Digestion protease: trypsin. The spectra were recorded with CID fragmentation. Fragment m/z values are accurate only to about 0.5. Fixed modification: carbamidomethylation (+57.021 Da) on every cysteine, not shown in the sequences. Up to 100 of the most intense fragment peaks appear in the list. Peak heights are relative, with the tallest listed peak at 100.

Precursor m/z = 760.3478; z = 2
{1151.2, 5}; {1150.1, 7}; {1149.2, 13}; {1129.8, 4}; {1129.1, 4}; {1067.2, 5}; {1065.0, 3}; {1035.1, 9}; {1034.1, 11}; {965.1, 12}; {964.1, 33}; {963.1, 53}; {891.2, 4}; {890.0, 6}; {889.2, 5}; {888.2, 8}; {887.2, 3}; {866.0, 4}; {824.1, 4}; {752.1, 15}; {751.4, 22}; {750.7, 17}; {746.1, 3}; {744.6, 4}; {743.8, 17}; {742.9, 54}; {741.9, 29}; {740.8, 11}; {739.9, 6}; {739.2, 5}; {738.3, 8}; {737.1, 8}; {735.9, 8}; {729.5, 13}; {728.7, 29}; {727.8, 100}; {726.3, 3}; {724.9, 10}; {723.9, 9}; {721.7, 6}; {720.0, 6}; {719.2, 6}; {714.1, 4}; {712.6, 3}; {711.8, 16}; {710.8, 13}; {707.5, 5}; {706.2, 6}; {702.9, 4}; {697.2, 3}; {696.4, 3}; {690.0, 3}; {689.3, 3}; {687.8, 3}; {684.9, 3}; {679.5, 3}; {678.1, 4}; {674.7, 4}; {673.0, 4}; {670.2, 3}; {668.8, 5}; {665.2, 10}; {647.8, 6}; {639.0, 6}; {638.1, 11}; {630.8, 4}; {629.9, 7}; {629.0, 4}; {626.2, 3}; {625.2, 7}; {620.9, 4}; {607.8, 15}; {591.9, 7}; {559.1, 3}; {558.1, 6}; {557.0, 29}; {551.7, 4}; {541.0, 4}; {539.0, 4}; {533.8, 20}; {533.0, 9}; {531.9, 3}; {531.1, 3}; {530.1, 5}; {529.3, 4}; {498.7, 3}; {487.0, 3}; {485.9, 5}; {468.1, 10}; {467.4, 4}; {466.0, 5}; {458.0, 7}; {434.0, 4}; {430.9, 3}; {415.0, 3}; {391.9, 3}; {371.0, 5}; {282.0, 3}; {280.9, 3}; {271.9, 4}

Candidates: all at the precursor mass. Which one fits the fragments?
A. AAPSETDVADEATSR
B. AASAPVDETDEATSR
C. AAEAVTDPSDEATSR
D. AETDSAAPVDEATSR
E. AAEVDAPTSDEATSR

AAEVDAPTSDEATSR, option E.

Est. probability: 0.99
Annotated peaks:
  271.9 b3+
  371.0 b4+
  434.0 y4+
  458.0 a5+
  468.1 b5-H2O+
  485.9 b5+
  539.0 b6-H2O+
  557.0 b6+
  558.1 b6+ isotope
  678.1 y6+
  724.9 y14++
  737.1 b8-H2O+
  751.4 prec-H2O++
  824.1 b9-H2O+
  866.0 y8+
  963.1 y9+
  964.1 y9+ isotope
  1034.1 y10+
  1035.1 y10+ isotope
  1149.2 y11+
  1150.1 y11+ isotope